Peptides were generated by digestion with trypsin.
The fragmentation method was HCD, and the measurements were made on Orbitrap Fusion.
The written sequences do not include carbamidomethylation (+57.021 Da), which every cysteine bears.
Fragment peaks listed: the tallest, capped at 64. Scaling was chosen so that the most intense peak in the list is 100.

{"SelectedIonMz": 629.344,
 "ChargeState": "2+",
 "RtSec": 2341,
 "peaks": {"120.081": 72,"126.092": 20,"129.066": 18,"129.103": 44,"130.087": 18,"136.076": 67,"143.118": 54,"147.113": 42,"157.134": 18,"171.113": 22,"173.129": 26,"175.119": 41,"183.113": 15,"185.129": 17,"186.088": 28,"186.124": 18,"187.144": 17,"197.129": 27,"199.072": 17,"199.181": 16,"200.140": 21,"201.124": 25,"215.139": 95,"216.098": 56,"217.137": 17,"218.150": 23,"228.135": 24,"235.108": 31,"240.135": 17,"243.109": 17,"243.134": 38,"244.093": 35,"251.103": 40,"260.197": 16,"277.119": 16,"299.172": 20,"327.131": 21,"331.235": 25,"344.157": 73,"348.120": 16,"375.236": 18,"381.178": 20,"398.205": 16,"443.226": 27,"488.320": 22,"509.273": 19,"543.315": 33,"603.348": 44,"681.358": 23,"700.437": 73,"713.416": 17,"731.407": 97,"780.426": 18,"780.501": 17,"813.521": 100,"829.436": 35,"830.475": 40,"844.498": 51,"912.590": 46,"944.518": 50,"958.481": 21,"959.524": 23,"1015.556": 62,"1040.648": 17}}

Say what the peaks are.
| m/z | ion |
|---|---|
| 175.119 | y(1)+ |
| 215.139 | a(2)+ |
| 243.134 | b(2)+ |
| 299.172 | LAN internal |
| 375.236 | y(3)+ |
| 488.320 | y(4)+ |
| 509.273 | b(5)-H2O+ |
| 603.348 | y(5)+ |
| 731.407 | y(6)+ |
| 830.475 | y(7)+ |
| 944.518 | y(8)+ |
| 1015.556 | y(9)+ |

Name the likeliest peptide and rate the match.
1. ELANVQDLTVR 99%
Likely co-fragmented peptide: TNQVLGQALLAK (2+, m/z 628.37): y(1)+ 147.113, b(2)+ 216.098, y(2)+ 218.150, y(3)+ 331.235, b(3)+ 344.157, b(4)+ 443.226, y(7)+ 700.437, y(8)+ 813.521, y(9)+ 912.590, y(10)+ 1040.648